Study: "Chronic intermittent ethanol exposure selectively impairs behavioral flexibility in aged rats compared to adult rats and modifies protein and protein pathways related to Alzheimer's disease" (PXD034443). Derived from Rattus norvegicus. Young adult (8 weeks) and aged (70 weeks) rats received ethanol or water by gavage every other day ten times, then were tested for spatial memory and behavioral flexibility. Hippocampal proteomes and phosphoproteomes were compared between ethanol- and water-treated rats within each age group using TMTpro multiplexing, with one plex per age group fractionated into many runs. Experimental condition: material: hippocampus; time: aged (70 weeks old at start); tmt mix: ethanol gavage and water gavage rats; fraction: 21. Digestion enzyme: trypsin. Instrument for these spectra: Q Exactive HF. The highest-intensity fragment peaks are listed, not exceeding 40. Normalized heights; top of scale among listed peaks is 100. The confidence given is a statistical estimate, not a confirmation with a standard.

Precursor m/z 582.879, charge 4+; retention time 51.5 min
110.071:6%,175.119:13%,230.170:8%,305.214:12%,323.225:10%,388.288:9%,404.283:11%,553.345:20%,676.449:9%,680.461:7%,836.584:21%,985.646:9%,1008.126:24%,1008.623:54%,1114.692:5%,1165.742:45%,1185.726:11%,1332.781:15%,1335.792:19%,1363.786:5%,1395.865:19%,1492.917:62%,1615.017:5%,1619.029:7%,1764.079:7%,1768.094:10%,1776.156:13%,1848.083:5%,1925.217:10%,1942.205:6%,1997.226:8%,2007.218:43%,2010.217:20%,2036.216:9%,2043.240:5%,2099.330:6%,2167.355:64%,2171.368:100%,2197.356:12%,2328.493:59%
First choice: [+304.2071]-VK[+304.2071]PPIAEK[+304.2071]PPLAR - 0.99
PTMs: a TMTpro tag on the N-terminus, a TMTpro tag on K2 and a TMTpro tag on K8
Formula: C90[13C]21H189N21[15N]6O25
Monoisotopic mass: 2327.4875 Da
Matched intensity: 34%
Stretches of unproven order: P4-I5, P9-A12
Annotation: {"1492.917": "y11+", "2328.493": "precursor+", "836.584": "b2+", "553.345": "y5+", "1395.865": "y10+", "175.119": "y1+", "1776.156": "b8+", "305.214": "intact tag", "1185.726": "y8+", "404.283": "b1+", "1925.217": "y12+", "985.646": "y6+", "1114.692": "y7+"}